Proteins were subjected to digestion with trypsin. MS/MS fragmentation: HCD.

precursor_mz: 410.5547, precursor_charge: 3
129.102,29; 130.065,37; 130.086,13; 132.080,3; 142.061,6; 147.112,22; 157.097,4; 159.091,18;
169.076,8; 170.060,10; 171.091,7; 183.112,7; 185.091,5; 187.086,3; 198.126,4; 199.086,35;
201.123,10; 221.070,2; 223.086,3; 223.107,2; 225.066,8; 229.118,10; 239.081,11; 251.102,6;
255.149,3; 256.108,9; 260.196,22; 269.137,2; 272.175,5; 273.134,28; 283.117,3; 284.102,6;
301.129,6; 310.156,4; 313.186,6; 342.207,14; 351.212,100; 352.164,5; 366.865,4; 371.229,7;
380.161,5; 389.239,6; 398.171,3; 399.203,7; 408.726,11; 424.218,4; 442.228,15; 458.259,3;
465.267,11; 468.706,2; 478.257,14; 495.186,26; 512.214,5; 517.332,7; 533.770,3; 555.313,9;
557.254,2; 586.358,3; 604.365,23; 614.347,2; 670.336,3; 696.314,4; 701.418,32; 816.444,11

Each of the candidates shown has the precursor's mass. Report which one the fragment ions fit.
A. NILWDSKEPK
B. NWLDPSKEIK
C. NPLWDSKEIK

Choice B, NWLDPSKEIK. Matched b and y ions: 1 for A, 11 for B and 5 for C.

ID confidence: confident
Peak assignments:
- 129.102: y1-H2O+
- 130.086: y1-NH3+
- 147.112: y1+
- 157.097: internal PS-CO
- 159.091: W immonium
- 185.091: internal PS
- 201.123: internal LD-CO
- 229.118: internal LD
- 260.196: y2+
- 273.134: a2+
- 283.117: b2-H2O+
- 284.102: b2-NH3+
- 301.129: b2+
- 313.186: internal PSK
- 342.207: y6-H2O++
- 351.212: y6++
- 371.229: y3-H2O+
- 389.239: y3+
- 408.726: y7++
- 442.228: internal PSKE
- 458.259: internal SKEI
- 465.267: y8++
- 512.214: b4-NH3+
- 517.332: y4+
- 555.313: internal PSKEI
- 586.358: y5-H2O+
- 604.365: y5+
- 701.418: y6+
- 816.444: y7+